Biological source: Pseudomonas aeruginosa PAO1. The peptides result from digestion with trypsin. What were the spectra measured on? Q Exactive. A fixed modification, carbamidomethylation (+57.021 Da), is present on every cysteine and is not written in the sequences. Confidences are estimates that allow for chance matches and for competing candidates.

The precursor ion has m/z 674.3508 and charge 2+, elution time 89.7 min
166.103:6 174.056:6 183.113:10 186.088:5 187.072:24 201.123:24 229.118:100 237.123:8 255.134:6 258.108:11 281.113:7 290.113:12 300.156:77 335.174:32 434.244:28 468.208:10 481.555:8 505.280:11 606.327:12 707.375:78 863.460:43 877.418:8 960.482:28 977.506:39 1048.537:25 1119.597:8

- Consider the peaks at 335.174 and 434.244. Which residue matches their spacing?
  Subtraction gives 99.070, which matches the residue mass of valine (V) (99.068).

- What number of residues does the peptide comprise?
  14 residues long.

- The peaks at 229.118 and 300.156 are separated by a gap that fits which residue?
  A residue mass of 71.037, that of alanine (A), matches the observed gap of 71.038.

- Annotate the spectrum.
  335.174 (y3 +GMK); 434.244 (y4 +V); 505.280 (y5 +A); 606.327 (y6 +T); 707.375 (y7 +T); 863.460 (y9 +GV); 977.506 (y10 +N); 1048.537 (y11 +A); 229.118 (b2 +ID); 300.156 (b3 +A); 960.482 (y10-NH3); 468.208 (b5-NH3); 201.123 (a2); 186.088 (internal AN); 187.072 (internal DA); 258.108 (internal DAA)

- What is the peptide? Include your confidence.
  #1 IDAANGVTTAVGMK | 99%

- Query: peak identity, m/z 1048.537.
  The peak at m/z 1048.537 is the ion y11, which here means the last 11 residues (ANGVTTAVGMK), charge 1+.

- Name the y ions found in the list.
  y3, y4, y5, y6, y7, y9, y10 and y11.